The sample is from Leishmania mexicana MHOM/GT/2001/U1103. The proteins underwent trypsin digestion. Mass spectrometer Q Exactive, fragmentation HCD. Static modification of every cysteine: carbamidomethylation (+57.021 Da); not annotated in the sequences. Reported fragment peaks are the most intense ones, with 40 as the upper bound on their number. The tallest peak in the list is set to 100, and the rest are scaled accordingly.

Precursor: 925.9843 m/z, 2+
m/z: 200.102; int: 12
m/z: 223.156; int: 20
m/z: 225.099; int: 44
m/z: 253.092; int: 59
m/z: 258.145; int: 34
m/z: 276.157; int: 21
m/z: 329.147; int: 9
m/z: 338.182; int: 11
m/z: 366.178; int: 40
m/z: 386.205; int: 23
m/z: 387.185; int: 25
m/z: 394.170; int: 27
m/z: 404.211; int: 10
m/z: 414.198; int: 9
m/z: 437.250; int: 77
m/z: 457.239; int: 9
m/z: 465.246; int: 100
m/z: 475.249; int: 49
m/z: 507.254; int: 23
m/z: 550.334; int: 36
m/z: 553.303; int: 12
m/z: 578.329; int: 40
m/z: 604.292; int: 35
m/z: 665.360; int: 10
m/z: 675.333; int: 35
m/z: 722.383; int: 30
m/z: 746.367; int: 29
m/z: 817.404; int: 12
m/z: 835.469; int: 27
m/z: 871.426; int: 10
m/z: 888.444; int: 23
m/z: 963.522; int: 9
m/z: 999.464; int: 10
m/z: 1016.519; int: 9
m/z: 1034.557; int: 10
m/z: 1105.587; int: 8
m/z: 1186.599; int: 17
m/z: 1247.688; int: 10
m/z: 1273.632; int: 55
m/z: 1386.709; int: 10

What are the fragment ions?
276.157: y2 +EK; 404.211: y3 +Q; 475.249: y4 +A; 604.292: y5 +E; 675.333: y6 +A; 746.367: y7 +A; 817.404: y8 +A; 888.444: y9 +A; 1016.519: y10 +Q; 1186.599: y12 +GL; 1273.632: y13 +S; 1386.709: y14 +I; 465.246: b4; 578.329: b5 +I; 665.360: b6 +S; 722.383: b7 +G; 835.469: b8 +L; 963.522: b9 +Q; 1034.557: b10 +A; 1105.587: b11 +A; 553.303: b11^2; 1247.688: b13 +AA; 258.145: y2-H2O; 386.205: y3-H2O; 387.185: y3-NH3; 457.239: y4-H2O; 871.426: y9-NH3; 999.464: y10-NH3; 437.250: a4; 550.334: a5; 200.102: int QA; 225.099: int DH-CO; 253.092: int DH; 329.147: int EAQ; 338.182: int HIS; 366.178: int LDH

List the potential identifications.
VLDHISGLQAAAAEAQEK
Match confidence: near certain
Not ruled out: n/a

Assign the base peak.
Ion b4 is the peak at m/z 465.246: the first 4 residues (VLDH), charge 1+.

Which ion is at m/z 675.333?
The m/z 675.333 peak is y6, meaning the last 6 residues (AEAQEK), charge 1+.

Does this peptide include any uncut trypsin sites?
None were missed.